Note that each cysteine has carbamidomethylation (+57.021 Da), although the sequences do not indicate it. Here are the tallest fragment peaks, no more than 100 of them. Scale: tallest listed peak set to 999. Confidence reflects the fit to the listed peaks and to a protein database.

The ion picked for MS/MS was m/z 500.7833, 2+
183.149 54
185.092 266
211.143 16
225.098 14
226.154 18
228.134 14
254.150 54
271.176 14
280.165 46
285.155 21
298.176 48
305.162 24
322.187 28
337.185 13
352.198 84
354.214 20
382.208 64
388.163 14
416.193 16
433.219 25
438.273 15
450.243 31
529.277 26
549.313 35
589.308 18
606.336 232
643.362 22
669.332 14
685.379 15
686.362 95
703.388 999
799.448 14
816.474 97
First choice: SPLPGVQFR
Match confidence: 99%
Modifications: none
Molecular formula: C46H73N13O12
Mass error: +1.9 ppm
Bond coverage: 6 of 8
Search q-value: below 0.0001
Protein's organism: Leishmania mexicana
Measured neutral mass: 999.552 Da
Residues whose order the peaks leave open: S1-P2, F8-R9
Marked peaks: 322.187 = y2, 450.243 = y3, 549.313 = y4, 606.336 = y5, 703.388 = y6, 352.198 = y6²⁺, 816.474 = y7, 185.092 = b2, 298.176 = b3, 305.162 = y2-NH3, 433.219 = y3-NH3, 589.308 = y5-NH3, 686.362 = y6-NH3, 799.448 = y7-NH3, 280.165 = b3-H2O, 183.149 = int. PL-CO, 211.143 = int. PL, 228.134 = int. VQ, 254.150 = int. PGV, 285.155 = int. GVQ, 382.208 = int. PGVQ, 529.277 = int. PGVQF

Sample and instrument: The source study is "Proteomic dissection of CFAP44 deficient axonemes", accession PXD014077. The sample was sourced from Leishmania mexicana MHOM/GT/2001/U1103. Sample details: strain: MHOM/GT/2001/U1103 Cas9 T7; material: flagellar skeletons (axonemes) of promastigotes; genotype: parental (Cas9 T7); extract: detergent- and salt-insoluble flagellar skeleton fraction. Digestion of the proteins employed trypsin. The instrument was Q Exactive, and the fragmentation method was HCD.